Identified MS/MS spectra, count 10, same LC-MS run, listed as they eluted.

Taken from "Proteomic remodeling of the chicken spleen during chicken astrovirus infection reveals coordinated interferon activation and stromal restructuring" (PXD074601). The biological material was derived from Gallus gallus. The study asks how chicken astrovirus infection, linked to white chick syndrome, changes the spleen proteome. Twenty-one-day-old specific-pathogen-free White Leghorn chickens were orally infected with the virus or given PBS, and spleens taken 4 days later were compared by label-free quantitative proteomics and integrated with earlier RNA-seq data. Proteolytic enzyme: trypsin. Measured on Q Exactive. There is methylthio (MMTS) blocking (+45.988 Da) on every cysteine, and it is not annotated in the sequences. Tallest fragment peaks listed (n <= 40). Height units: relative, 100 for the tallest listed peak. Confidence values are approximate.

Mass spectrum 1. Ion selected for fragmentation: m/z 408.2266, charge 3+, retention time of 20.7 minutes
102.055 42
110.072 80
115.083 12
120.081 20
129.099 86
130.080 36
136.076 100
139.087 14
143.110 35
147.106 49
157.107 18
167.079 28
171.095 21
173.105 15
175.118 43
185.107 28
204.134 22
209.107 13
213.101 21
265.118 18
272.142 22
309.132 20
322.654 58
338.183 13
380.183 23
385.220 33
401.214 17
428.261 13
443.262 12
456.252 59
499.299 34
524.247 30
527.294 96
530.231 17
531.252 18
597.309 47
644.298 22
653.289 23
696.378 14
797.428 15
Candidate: RDIAAVGNHAAK
Confidence: strong
Annotated peaks:
110.072  imm. H
309.132  GNH internal
385.220  b3
428.261  a4
456.252  b4
499.299  a5
527.294  b5
597.309  y6
696.378  y7
797.428  b8

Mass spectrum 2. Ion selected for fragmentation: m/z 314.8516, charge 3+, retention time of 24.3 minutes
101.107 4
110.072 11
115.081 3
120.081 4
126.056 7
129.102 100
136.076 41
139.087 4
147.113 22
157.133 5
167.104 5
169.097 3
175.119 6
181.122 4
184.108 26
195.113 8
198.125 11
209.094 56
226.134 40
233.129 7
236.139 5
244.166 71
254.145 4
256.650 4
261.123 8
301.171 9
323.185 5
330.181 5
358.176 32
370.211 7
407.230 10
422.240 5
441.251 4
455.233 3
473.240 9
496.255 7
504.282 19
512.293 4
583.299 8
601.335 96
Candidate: VNKPPYPK
Confidence: very strong
Annotated peaks:
101.107  imm. K
129.102  y1-H2O
136.076  imm. Y
147.113  y1
195.113  PP internal
233.129  PY-CO internal
244.166  y2
261.123  PY internal
301.171  y5++
358.176  PPY internal
407.230  y3
422.240  y7++
455.233  PPYP internal
504.282  y4
601.335  y5

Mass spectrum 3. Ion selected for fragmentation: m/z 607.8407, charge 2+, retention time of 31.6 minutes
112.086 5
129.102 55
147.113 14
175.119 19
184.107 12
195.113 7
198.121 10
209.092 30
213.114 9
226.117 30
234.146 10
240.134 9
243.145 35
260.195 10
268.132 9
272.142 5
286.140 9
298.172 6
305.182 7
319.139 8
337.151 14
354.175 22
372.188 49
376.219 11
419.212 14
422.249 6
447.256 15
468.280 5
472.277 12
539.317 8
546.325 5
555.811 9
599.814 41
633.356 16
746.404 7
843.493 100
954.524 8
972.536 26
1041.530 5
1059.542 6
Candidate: NKEPISVAAASK
Confidence: very strong
Annotated peaks:
129.102  y1-H2O
147.113  y1
226.117  b2-NH3
234.146  y2
243.145  b2
305.182  y3
354.175  b3-H2O
372.188  b3
376.219  y4
422.249  y9++
447.256  y5
468.280  KEPI internal
539.317  PISVAA internal
546.325  y6
633.356  y7
843.493  y9
954.524  y10-H2O
972.536  y10

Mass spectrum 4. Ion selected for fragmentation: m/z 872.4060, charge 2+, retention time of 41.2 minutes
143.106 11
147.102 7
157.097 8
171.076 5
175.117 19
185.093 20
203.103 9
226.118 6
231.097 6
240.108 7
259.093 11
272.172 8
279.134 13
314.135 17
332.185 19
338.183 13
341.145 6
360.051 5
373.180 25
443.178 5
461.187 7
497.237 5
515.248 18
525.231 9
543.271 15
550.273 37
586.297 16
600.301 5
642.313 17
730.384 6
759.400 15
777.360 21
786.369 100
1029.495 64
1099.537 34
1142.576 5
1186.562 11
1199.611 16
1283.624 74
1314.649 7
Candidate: TTEEPSPQDSEAVTPR
Confidence: strong
Annotated peaks:
175.117  y1
185.093  b2-H2O
203.103  b2
272.172  y2
314.135  b3-H2O
341.145  PQD internal
443.178  b4-H2O
461.187  b4
525.231  PSPQD internal
550.273  y10++
642.313  y12++
759.400  y7
1099.537  y10
1186.562  y11
1283.624  y12

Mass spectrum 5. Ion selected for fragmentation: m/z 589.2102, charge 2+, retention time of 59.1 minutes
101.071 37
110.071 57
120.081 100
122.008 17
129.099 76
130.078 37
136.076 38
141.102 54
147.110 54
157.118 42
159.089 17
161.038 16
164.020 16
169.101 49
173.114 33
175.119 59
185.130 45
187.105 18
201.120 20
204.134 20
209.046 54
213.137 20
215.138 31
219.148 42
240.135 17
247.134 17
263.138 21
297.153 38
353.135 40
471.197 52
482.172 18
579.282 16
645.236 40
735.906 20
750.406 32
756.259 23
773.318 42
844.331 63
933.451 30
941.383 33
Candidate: CSPAQYECGK
Confidence: very strong
Annotated peaks:
101.071  imm. Q
122.008  a1
136.076  imm. Y
147.110  y1
187.105  y2-NH3
204.134  y2
297.153  PAQ internal
353.135  y3
471.197  y8++
482.172  y4
645.236  y5
756.259  y6-NH3
844.331  y7
941.383  y8

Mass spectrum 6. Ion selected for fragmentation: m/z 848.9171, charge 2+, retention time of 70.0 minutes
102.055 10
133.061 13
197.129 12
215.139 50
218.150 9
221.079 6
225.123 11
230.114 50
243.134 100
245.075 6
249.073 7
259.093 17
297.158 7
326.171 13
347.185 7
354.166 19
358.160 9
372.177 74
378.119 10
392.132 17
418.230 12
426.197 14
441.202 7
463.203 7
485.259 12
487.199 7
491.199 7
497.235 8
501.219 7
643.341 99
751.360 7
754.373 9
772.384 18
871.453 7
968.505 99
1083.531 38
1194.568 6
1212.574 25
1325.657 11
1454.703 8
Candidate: IEELEDPVEPQAEAK
Confidence: very strong
Annotated peaks:
102.055  imm. E
197.129  PV internal
215.139  a2
218.150  y2
225.123  b2-H2O
243.134  b2
245.075  ED internal
259.093  EE internal
297.158  PQA internal
326.171  PVE internal
354.166  b3-H2O
358.160  LED internal
372.177  b3
418.230  y4
426.197  EPQA internal
485.259  b4
497.235  PQAEA internal
501.219  EELE internal
643.341  y6
754.373  y7-H2O
772.384  y7
871.453  y8
968.505  y9
1083.531  y10
1194.568  y11-H2O
1212.574  y11
1325.657  y12
1454.703  y13

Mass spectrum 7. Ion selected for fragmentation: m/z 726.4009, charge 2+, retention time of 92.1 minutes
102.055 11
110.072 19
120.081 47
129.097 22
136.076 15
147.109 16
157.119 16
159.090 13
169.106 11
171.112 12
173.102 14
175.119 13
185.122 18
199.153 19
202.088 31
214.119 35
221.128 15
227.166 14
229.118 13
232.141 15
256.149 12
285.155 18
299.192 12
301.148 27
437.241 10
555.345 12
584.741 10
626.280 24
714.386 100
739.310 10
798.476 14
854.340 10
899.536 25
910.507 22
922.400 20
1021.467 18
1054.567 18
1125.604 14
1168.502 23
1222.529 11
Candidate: GGVIAGSPVPPEIMK
Confidence: strong
Annotated peaks:
102.055  imm. E
214.119  b3
437.241  PPEI internal
714.386  y6
910.507  y8
1054.567  y10
1125.604  y11

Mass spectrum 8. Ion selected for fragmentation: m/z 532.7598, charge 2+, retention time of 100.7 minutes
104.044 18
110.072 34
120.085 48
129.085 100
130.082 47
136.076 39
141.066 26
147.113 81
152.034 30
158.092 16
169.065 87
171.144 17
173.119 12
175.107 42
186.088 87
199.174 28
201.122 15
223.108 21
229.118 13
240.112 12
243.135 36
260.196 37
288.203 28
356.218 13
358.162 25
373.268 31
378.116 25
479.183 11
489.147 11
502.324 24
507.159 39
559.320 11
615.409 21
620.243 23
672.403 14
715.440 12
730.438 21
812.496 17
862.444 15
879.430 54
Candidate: GQCDLELIK
Confidence: very strong
Annotated peaks:
147.113  y1
158.092  a2
186.088  b2
260.196  y2
356.218  LEL internal
358.162  DLE internal
378.116  CDL internal
502.324  y4
507.159  CDLE internal
615.409  y5
730.438  y6
879.430  y7

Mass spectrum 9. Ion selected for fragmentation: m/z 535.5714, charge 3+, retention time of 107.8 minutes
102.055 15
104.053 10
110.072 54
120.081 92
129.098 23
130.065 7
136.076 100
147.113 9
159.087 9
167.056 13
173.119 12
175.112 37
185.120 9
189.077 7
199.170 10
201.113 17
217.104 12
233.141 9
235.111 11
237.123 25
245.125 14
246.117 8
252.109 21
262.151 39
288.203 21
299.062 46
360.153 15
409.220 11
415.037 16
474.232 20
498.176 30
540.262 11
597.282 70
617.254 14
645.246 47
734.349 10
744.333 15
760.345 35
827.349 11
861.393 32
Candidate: HNMDFVTYGMFSR
Confidence: very strong
Annotated peaks:
104.053  imm. M
110.072  imm. H
120.081  imm. F
136.076  imm. Y
245.125  y2-NH3
252.109  b2
262.151  y2
409.220  y3
498.176  b4
540.262  y4
597.282  y5
617.254  a5
645.246  b5
760.345  y6
827.349  b7-H2O
861.393  y7

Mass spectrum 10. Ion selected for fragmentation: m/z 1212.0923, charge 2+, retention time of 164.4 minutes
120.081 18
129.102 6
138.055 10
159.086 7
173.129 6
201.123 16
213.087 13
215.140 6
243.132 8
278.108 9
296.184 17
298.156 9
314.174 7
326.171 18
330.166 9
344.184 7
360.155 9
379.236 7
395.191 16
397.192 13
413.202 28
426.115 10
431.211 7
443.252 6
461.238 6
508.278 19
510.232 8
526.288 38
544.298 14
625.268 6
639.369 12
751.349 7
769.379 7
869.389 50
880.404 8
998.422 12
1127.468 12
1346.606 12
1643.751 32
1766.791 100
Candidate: LSLETIPDTVNLEEPFDITCK
Confidence: strong
Annotated peaks:
120.081  imm. F
129.102  y1-H2O
173.129  a2
201.123  b2
213.087  PD internal
215.140  TI internal
243.132  LE internal
326.171  IPD internal
330.166  SLE internal
360.155  PFD internal
413.202  PDTV internal
431.211  SLET internal
443.252  b4
510.232  y4
526.288  b5-H2O
544.298  b5
625.268  y5
639.369  b6-H2O
869.389  y7
998.422  y8
1127.468  y9
1766.791  y15